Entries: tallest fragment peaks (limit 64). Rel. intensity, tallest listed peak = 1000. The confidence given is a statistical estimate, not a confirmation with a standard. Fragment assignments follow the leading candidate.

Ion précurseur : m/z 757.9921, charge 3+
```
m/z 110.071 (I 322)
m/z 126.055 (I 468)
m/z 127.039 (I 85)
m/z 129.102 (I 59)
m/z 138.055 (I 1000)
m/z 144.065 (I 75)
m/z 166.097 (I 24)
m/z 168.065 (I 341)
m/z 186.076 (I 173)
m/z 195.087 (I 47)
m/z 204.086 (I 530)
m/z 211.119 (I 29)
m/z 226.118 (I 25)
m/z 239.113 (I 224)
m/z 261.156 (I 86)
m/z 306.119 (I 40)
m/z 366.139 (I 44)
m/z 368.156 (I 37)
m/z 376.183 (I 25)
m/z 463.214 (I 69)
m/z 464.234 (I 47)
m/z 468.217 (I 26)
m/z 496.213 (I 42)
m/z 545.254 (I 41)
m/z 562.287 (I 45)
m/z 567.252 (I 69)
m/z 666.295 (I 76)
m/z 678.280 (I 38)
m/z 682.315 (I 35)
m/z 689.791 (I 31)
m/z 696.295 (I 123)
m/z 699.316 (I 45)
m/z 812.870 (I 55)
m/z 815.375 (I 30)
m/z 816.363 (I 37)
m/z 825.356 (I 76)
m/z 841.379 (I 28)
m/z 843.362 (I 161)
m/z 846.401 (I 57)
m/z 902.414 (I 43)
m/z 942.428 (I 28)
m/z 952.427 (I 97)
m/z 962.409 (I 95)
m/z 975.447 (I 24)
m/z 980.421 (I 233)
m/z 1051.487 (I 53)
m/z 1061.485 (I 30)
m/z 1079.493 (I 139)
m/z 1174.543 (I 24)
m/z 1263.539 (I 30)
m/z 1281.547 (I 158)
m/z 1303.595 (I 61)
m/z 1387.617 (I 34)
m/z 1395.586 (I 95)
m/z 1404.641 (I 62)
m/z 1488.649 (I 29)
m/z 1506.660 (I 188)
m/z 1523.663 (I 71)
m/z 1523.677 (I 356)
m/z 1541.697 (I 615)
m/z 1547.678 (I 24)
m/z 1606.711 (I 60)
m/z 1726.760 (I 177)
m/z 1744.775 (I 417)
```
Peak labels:
| m/z | ion |
|---|---|
| 261.156 | y2 |
| 376.183 | y3 |
| 463.214 | y4 |
| 562.287 | y5 |
| 846.401 | y7 |
| 975.447 | y8 |
| 1174.543 | y10 |
| 1303.595 | y11 |
| 1404.641 | y12 |
| 239.113 | b2 |
| 368.156 | b3 |
| 496.213 | b4 |
| 567.252 | b5 |
| 696.295 | b6 |
| 843.362 | b7 |
| 980.421 | b8 |
| 1079.493 | b9 |
| 1281.547 | b11 |
| 1395.586 | b12 |
| 129.102 | y1-H2O |
| 545.254 | y5-NH3 |
| 682.315 | y6-NH3 |
| 1387.617 | y12-NH3 |
| 678.280 | b6-H2O |
| 825.356 | b7-H2O |
| 962.409 | b8-H2O |
| 1061.485 | b9-H2O |
| 1263.539 | b11-H2O |
| 689.791 | b12-NH3++ |
| 211.119 | a2 |
| 468.217 | a4 |
| 952.427 | a8 |
| 1051.487 | a9 |
| 138.055 | ox HexNAc fragment |
| 144.065 | ox HexNAc fragment |
| 168.065 | ox HexNAc-2H2O |
| 186.076 | ox HexNAc-H2O |
| 204.086 | ox HexNAc |
| 366.139 | ox HexHexNAc |
| 1541.697 | Y0 |
| 1744.775 | Y1 |
| 110.071 | Imm-H |
Proposed peptide: HTEQAEFHVSDN[Glycan:HexNAc2Hex2]K
Estimated confidence: probable, 90%
Modified residues: an N-glycan of composition HexNAc2Hex2 on N12 | Elemental formula: C93H142N22O44 | Cleavages seen: 12 of 12 | Stretches of unproven order: none

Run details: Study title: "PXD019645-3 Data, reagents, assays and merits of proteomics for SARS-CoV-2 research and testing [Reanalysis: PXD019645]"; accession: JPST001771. Experimental condition: material: cells. enzyme=trypsin. Spectra were acquired on Orbitrap Fusion Lumos.